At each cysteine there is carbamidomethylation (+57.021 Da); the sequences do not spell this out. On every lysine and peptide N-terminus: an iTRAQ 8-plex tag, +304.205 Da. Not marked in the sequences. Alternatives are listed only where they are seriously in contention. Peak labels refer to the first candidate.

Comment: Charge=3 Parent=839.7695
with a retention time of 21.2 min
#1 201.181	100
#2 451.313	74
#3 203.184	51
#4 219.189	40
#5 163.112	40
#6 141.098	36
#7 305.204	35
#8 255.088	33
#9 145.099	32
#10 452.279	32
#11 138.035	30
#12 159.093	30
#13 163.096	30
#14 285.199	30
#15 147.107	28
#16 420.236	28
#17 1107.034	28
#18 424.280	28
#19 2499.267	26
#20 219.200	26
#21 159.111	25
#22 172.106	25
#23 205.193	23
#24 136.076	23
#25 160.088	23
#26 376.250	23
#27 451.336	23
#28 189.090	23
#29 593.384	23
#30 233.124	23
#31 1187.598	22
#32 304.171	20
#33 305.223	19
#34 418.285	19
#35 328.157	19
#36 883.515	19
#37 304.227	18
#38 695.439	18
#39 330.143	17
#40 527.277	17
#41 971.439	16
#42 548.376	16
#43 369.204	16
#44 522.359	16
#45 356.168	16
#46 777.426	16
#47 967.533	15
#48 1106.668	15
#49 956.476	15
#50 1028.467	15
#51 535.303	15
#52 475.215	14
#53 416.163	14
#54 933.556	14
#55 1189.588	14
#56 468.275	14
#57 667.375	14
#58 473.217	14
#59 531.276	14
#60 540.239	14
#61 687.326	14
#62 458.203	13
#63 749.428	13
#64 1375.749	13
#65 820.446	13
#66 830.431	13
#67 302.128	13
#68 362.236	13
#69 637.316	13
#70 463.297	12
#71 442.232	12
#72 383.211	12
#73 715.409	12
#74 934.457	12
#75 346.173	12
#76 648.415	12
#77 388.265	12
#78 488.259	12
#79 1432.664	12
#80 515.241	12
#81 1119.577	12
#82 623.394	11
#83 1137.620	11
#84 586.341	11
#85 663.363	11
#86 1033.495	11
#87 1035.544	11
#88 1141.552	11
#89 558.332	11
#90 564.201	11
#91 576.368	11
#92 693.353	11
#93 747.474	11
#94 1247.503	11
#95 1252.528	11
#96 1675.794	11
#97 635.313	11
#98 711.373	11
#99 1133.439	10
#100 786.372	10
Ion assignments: 451.313 [y1]; 522.359 [y2]; 623.394 [y3]; 933.556 [y6]; 1375.749 [y10]; 1033.495 [y17²⁺]; 452.279 [b1]; 424.280 [a1]; 159.093 [W immonium]
Suggested sequence: FGSWMGGDRDGNPNVTAK
P(correct): 0.90
PTMs: only the fixed ones
Elemental formula: C95[13C]14H169N31[15N]2O33S
Theoretical neutral mass: 2516.2692 Da
Error: +6.9 ppm
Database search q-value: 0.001
Neutral mass: 2516.287 Da
Order not fixed by the main ion series: G2-D8, R9-N12, P13-V15

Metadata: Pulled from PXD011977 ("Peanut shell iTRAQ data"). The sample analysed here came from Arachis hypogaea. Sample conditions: run type: fraction series; material: shell; extract: high-pH reversed-phase peptide fraction; itraq channels: mixed treatment conditions. Proteins were subjected to digestion with trypsin. These spectra were measured on TripleTOF 5600.